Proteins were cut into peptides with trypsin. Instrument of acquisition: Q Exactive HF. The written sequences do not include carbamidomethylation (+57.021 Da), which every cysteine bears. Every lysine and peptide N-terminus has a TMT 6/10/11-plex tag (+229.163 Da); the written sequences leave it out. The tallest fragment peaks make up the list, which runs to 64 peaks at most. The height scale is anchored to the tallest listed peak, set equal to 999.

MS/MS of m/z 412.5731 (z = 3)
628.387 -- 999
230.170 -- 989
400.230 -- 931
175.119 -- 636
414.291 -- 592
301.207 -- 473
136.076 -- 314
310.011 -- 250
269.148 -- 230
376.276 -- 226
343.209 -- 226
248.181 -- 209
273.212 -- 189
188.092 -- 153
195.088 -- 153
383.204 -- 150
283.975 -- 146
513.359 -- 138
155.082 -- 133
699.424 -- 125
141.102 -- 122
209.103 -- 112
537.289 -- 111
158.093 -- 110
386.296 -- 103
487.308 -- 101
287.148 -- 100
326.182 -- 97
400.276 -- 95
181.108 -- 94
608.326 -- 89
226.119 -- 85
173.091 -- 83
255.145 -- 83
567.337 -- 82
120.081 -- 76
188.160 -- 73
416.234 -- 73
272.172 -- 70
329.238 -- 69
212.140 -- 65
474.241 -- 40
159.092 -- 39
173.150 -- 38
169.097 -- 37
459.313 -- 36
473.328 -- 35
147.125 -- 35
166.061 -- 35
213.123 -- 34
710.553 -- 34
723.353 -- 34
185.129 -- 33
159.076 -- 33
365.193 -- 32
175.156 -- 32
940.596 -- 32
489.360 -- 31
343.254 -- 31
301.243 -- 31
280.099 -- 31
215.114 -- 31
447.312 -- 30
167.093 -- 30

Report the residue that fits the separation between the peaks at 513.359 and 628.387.
The spacing comes out at 115.028. That corresponds to aspartate (D), residue mass 115.027.

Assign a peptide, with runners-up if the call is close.
ALVDAHGPAR (0.95)

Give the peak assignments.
{"int. PA-CO": 141.102, "int. GP": 155.082, "y1-NH3": 158.093, "int. HG-CO": 167.093, "int. PA": 169.097, "y1": 175.119, "int. AH-CO": 181.108, "int. HG": 195.088, "int. AH": 209.103, "int. GPA": 226.119, "whole tag": 230.170, "y5++": 269.148, "a1": 273.212, "b1": 301.207, "y3-NH3": 326.182, "y3": 343.209, "y4-NH3": 383.204, "a2": 386.296, "y4": 400.230, "b2": 414.291, "b3": 513.359, "y5": 537.289, "y6": 608.326, "b4": 628.387, "b5": 699.424, "y7": 723.353}

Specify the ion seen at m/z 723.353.
You are looking at y7 at m/z 723.353, which corresponds to the last 7 residues (DAHGPAR), charge 1+.

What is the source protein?
Hydroxyproline dehydrogenase (Prodh2, Q8VCZ9), residues 144 to 153.

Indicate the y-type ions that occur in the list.
y1, y3, y4, y5, y6 and y7.

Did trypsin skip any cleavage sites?
It has none.